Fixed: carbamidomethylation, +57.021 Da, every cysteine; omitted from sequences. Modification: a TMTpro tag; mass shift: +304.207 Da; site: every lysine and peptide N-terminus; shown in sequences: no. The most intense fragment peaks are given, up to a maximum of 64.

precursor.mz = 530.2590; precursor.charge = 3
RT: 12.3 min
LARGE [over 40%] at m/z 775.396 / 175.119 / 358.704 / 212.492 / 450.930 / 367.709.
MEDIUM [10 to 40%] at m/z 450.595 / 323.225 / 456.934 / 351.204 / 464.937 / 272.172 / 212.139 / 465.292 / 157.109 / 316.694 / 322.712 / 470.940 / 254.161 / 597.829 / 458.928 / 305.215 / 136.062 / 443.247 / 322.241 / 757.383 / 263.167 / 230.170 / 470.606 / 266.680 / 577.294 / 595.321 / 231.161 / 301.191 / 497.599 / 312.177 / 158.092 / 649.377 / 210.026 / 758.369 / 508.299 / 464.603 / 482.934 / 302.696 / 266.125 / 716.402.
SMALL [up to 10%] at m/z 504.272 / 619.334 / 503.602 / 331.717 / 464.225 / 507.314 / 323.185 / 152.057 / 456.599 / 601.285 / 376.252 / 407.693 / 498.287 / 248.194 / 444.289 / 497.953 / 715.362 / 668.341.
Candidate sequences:
1. ARS(ph)DPTHQHR	0.99
PTMs: phosphorylation on S3
Intensity explained: 36%
Backbone bonds with an ion: 6 of 9
Protein match: Dual specificity tyrosine-phosphorylation-regulated kinase 1A (Dyrk1a, Q61214)
Order not fixed by the main ion series: S3-D4, P5-T6, H7-Q8
Ions assigned: 175.119 is y(1)+ | 312.177 is y(2)+ | 577.294 is y(4)+ | 775.396 is y(6)+ | 376.252 is b(1)+ | 266.680 is b(2)++ | 407.693 is b(4)++ | 157.109 is y(1)-H2O+ | 158.092 is y(1)-NH3+ | 757.383 is y(6)-H2O+ | 758.369 is y(6)-NH3+ | 301.191 is b(3)-H3PO4++ | 716.402 is b(4)-H3PO4+ | 358.704 is b(4)-H3PO4++ | 497.599 is precursor-H3PO4+++ | 464.225 is int. PTHQ | 601.285 is int. PTHQH | 305.215 is tag ion

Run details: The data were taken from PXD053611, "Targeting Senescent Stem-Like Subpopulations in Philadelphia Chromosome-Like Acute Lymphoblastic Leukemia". Organism(s): Mus musculus. Recorded for this sample: run type: fraction series; material: leukemia cells from xenograft; health: CRLF2-rearranged Ph-like B-cell acute lymphoblastic leukemia; treatment: ruxolitinib in vivo; extract: TiO2 phosphopeptide enrichment; mixed channels: ruxolitinib 0, 3, 7, 28, 56 days in two xenograft models; fraction: 10. Protease for the digest: trypsin. The peptide ions were fragmented by HCD; the mass spectrometer was Q Exactive HF.